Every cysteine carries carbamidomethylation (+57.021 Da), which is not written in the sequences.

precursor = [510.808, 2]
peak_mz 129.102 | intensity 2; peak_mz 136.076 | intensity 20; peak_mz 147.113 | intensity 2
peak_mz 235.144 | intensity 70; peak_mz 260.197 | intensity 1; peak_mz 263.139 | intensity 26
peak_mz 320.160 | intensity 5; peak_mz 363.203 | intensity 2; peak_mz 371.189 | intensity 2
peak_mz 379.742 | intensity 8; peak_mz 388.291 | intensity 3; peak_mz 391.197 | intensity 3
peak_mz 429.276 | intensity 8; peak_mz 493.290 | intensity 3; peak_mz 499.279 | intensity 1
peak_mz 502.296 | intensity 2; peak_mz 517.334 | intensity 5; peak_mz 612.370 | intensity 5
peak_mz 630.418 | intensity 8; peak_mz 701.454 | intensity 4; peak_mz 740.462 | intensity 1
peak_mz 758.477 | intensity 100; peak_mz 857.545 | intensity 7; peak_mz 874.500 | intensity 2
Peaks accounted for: 147.113 -> y1, 260.197 -> y2, 388.291 -> y3, 517.334 -> y4, 630.418 -> y5, 701.454 -> y6, 758.477 -> y7, 379.742 -> y7++, 857.545 -> y8, 429.276 -> y8++, 263.139 -> b2, 320.160 -> b3, 391.197 -> b4, 874.500 -> b8, 129.102 -> y1-H2O, 740.462 -> y7-H2O, 235.144 -> a2, 363.203 -> a4, 502.296 -> precursor-NH3++, 371.189 -> int GAIE, 136.076 -> imm Y
Plausible peptides:
1. YVGAIEKLK: 99%
PTMs: none
Observed mass: 1019.601 Da
Order taken from the database: none

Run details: The sample: run type: standard. MS/MS fragmentation: HCD. Source: synthetic peptides.